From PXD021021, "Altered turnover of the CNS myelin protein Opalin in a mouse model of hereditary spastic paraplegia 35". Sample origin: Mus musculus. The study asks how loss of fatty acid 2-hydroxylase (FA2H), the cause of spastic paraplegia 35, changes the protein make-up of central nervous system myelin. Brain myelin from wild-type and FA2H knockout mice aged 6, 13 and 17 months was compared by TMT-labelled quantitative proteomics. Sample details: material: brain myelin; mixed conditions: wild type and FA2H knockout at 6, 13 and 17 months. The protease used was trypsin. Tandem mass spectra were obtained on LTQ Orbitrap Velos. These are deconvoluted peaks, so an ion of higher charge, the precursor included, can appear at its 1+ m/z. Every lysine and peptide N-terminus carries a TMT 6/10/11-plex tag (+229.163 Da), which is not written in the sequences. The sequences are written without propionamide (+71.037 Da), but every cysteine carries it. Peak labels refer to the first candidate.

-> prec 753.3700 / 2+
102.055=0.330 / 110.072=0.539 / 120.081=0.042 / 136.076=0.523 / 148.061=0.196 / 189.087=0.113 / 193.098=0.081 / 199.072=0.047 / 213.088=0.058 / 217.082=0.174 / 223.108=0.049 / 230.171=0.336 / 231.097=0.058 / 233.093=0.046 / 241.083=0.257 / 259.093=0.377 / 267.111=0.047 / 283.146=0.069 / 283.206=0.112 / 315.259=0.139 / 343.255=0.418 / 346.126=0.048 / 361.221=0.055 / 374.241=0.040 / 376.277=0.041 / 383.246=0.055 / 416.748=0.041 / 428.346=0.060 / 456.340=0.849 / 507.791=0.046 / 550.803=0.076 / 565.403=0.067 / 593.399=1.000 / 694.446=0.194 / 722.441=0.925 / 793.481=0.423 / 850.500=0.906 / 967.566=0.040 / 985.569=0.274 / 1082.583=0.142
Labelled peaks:
148.061  y(1)
343.255  b(1)
456.340  b(2)
593.399  b(3)
722.441  b(4)
793.481  b(5)
850.500  b(6)
550.803  b(8)^2
259.093  y(2)-H2O
416.748  b(6)-H2O^2
1082.583  b(8)-H2O
315.259  a(1)
428.346  a(2)
565.403  a(3)
694.446  a(4)
189.087  internal SE-CO
199.072  internal SE-H2O
217.082  internal SE
267.111  internal HE
346.126  internal SEE
102.055  imm(E)
110.072  imm(H)
136.076  imm(Y)
230.171  cleaved tag
Match: IIHEAGYSEEE (0.99)
Modifications: only the fixed ones; Error: +0.4 ppm; Intensity explained: 86%; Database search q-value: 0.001; Protein: Guanine nucleotide-binding protein G(i) subunit alpha-1 (Gnai1, B2RSH2); Protein positions: 55-65; Specificity: one end was not made by the enzyme; Order not fixed by the main ion series: Y7-S8